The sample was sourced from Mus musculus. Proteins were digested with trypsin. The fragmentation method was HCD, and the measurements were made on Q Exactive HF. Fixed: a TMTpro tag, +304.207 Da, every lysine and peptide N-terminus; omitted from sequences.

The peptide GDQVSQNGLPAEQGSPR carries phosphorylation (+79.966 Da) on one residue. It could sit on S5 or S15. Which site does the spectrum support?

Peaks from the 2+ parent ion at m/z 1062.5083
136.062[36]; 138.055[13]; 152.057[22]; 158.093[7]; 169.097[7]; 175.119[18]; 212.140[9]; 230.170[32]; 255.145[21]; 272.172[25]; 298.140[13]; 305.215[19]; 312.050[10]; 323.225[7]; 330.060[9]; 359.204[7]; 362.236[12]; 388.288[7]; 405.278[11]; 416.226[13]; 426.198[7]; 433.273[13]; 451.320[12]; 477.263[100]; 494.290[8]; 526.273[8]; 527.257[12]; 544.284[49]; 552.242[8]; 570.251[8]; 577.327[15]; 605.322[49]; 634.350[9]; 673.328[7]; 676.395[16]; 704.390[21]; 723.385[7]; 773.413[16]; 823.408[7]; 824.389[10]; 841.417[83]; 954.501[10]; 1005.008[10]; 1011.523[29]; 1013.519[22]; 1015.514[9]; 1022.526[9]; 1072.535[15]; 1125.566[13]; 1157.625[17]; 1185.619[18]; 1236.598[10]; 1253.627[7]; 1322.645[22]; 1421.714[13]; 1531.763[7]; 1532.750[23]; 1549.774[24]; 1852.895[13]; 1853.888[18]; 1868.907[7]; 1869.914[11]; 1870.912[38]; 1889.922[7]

S5 carries the modification: GDQVS[+79.9663]QNGLPAEQGSPR. S5 accounts for y5 at 544.284, y8 at 841.417 and y10 at 1011.523, which S15 cannot do.

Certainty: very strong
Annotation: y1-NH3 at 158.093, int PA at 169.097, y1 at 175.119, y2-NH3 at 255.145, y2 at 272.172, int PAE at 298.140, intact tag at 305.215, y3 at 359.204, b1 at 362.236, y4 at 416.226, int PAEQ at 426.198, b2 at 477.263, y5-H2O at 526.273, y5-NH3 at 527.257, y5 at 544.284, int PAEQGS at 570.251, a3 at 577.327, b3 at 605.322, y6 at 673.328, a4 at 676.395, b4 at 704.390, b5-H3PO4 at 773.413, y8-H2O at 823.408, y8 at 841.417, y9 at 954.501, y10 at 1011.523, precursor-H3PO4 2+ at 1013.519, b7-H3PO4 at 1015.514, b8-H3PO4 at 1072.535, y11 at 1125.566, b9-H3PO4 at 1185.619, y12-NH3 at 1236.598, y12 at 1253.627, y13-H3PO4 at 1322.645, y14-H3PO4 at 1421.714, y15-H3PO4 at 1549.774